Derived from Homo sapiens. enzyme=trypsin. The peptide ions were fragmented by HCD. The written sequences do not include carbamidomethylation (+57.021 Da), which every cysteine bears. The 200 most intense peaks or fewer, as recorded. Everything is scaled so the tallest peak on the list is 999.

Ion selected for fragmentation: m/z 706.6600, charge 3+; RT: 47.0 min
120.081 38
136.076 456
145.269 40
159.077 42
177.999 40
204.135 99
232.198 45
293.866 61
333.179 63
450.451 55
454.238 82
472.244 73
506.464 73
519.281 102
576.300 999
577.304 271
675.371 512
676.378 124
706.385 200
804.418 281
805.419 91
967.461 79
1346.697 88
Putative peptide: AGTELTWDYNYEVGSVEGK
Confidence: fairly high, 90%
Modifications: none
Calculated monoisotopic mass: 2116.9589 Da
Explained intensity: 82%
Cleavages seen: 7 of 18
From protein: Histone-lysine N-methyltransferase SETDB1 (SETDB1, Q15047)
Protein's organism: Homo sapiens
Peak assignments:
204.135: y2
333.179: y3
519.281: y5
576.300: y6
675.371: y7
804.418: y8
472.244: b5
454.238: b5-H2O
159.077: internal GT
136.076: imm(Y)
577.304: y6 iso1
676.378: y7 iso1
805.419: y8 iso1